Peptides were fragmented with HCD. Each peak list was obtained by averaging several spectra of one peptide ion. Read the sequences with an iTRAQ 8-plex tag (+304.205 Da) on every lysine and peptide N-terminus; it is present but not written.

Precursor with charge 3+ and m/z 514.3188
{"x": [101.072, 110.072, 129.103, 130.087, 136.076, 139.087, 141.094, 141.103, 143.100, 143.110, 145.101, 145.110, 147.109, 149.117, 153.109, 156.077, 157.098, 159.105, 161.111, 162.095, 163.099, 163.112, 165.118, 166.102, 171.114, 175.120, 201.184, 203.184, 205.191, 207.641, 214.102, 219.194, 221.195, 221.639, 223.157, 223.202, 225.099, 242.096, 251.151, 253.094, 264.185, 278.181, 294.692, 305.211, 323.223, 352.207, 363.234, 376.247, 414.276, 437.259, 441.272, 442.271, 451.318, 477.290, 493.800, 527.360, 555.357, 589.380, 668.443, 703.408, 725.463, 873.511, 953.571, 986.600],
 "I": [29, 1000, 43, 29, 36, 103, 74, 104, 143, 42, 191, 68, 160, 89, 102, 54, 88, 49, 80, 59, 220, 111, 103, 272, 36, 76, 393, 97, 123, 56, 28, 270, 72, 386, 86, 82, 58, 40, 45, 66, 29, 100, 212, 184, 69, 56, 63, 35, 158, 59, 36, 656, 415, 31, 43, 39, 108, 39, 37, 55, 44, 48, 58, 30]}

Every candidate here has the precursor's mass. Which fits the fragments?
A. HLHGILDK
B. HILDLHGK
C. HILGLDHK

Option C, HILGLDHK.

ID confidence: near certain, 99%
Assignments:
| m/z | ion |
|---|---|
| 451.318 | y1 |
| 294.692 | y2 2+ |
| 703.408 | y3 |
| 352.207 | y3 2+ |
| 873.511 | y5 |
| 437.259 | y5 2+ |
| 986.600 | y6 |
| 493.800 | y6 2+ |
| 442.271 | b1 |
| 221.639 | b1 2+ |
| 555.357 | b2 |
| 278.181 | b2 2+ |
| 668.443 | b3 |
| 725.463 | b4 |
| 363.234 | b4 2+ |
| 953.571 | b6 |
| 477.290 | b6 2+ |
| 414.276 | a1 |
| 527.360 | a2 |
| 171.114 | internal LG |
| 225.099 | internal DH-CO |
| 253.094 | internal DH |
| 110.072 | immonium H |
| 305.211 | intact tag |